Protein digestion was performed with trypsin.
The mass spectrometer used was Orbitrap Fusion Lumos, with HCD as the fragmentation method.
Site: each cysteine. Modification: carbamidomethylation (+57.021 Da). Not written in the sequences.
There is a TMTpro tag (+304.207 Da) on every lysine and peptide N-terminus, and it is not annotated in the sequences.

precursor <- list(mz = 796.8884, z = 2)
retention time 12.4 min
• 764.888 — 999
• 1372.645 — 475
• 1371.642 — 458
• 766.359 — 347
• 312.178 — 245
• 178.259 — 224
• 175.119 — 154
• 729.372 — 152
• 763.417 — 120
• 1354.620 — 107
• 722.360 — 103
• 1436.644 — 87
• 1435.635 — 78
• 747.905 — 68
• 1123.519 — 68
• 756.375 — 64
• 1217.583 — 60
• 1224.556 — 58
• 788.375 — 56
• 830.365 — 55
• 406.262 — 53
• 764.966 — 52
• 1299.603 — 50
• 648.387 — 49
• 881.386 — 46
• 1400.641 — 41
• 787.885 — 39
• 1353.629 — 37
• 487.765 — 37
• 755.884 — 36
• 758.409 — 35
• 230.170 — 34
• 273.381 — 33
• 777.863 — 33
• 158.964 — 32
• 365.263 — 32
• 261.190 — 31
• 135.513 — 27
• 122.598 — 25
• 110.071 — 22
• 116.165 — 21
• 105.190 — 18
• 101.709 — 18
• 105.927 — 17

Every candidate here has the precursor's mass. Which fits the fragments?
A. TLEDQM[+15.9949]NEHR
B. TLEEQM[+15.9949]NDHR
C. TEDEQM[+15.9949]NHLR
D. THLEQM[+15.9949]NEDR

A, TLEDQM[+15.9949]NEHR.

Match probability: 99%
Peak labels: 175.119 is y1, 312.178 is y2, 830.365 is y6, 406.262 is b1, 648.387 is b3, 763.417 is b4, 766.359 is y6-64, 881.386 is y7-64, 1123.519 is y9-64, 1400.641 is b9-18, 764.888 is precursor-64(2+), 787.885 is precursor-18(2+), 788.375 is precursor-17(2+), 110.071 is H immonium